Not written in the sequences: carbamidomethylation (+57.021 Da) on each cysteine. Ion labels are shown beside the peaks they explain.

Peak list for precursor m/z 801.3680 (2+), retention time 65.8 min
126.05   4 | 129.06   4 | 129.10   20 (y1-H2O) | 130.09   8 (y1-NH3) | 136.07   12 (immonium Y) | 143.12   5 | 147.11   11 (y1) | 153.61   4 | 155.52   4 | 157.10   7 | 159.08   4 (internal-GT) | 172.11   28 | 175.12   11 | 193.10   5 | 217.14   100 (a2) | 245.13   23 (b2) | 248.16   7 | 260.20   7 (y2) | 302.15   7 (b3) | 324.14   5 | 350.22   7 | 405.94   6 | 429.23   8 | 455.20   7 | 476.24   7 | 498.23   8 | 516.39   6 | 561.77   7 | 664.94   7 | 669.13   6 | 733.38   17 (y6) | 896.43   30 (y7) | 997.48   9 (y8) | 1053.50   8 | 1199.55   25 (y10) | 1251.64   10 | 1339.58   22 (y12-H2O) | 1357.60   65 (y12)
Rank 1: MIGTSDTYTQEDIK [0.99]
Modifications: none; Chemical formula: C67H108N16O27S; Calculated monoisotopic mass: 1600.7291 Da; Precursor neutral mass: 1600.721 Da

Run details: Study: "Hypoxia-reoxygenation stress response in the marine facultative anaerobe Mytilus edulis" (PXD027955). Taxonomy: Mytilus edulis. Recorded for this sample: material: digestive gland mitochondria; extract: phosphoprotein enrichment; treatment: normoxic control. Digested with trypsin. Mass spectrometer used: Q Exactive.